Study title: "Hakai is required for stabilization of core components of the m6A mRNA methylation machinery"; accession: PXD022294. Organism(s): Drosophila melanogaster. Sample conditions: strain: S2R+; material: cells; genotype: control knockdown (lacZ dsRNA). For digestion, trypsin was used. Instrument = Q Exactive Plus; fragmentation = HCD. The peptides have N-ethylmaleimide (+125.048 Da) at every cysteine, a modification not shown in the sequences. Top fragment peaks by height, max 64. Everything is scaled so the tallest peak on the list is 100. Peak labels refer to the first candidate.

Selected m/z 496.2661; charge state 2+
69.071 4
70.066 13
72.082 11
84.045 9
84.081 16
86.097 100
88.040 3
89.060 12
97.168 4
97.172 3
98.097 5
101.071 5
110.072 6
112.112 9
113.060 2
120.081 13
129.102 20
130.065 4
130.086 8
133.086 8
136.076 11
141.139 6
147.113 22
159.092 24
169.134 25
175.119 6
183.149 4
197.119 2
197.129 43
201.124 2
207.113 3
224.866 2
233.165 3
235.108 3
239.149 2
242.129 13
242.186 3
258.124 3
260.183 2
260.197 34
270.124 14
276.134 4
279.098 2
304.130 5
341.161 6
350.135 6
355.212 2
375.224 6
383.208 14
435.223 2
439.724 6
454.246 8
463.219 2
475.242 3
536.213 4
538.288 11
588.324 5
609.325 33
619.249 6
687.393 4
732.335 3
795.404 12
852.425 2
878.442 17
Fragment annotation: 84.081 -> Imm-K-NH3 | 86.097 -> Imm-L/I | 88.040 -> Imm-D | 112.112 -> a1+ | 129.102 -> y1-H2O+ | 130.086 -> y1-NH3+ | 136.076 -> Imm-Y | 147.113 -> y1+ | 159.092 -> Imm-W | 169.134 -> a2+ | 197.129 -> b2+ | 207.113 -> AY-CO internal | 235.108 -> AY internal | 242.186 -> y2-H2O+ | 258.124 -> WA internal | 260.197 -> y2+ | 279.098 -> YD internal | 350.135 -> AYD internal | 355.212 -> a3+ | 375.224 -> y3+ | 383.208 -> b3+ | 454.246 -> b4+ | 463.219 -> AYDL internal | 536.213 -> WAYD internal | 538.288 -> y4+ | 609.325 -> y5+ | 732.335 -> b6+ | 795.404 -> y6+ | 852.425 -> y7+
Sequence: (+26.02)-IGWAYDLK (fair)
Neutral mass: 990.518 Da